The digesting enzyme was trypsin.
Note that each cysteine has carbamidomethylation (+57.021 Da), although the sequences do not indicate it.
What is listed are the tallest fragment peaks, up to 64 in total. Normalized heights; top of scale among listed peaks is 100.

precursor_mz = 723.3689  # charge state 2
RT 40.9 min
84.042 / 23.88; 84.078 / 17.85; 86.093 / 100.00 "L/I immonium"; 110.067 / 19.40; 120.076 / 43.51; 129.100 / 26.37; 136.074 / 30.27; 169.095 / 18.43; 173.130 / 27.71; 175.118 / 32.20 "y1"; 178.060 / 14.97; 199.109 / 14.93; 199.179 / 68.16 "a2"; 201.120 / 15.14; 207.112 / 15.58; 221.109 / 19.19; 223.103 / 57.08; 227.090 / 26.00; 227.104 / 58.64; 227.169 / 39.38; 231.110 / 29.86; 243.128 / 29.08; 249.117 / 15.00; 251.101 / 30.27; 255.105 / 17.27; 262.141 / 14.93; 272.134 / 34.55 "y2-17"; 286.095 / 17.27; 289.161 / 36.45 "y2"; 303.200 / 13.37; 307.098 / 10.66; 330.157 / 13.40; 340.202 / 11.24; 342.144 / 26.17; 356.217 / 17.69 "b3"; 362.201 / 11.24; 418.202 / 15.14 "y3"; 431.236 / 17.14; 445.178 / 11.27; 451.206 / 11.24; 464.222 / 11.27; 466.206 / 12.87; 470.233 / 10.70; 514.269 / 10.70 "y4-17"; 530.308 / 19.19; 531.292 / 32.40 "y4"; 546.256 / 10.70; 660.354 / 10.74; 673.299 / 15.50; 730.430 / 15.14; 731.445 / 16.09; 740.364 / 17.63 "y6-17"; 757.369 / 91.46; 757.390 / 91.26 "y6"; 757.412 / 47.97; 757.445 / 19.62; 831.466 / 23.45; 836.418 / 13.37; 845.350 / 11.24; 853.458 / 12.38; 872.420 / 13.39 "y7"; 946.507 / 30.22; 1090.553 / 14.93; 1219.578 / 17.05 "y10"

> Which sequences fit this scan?
* IIEFADPEIENR (confidence 99%)

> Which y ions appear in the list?
y1, y2, y3, y4, y6, y7 and y10.

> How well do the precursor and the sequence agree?
The calculated value is m/z 723.3672, and the resulting error is +2.4 ppm.

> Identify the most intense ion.
Peak m/z 86.093 -> L/I immonium: the immonium ion of leucine or isoleucine.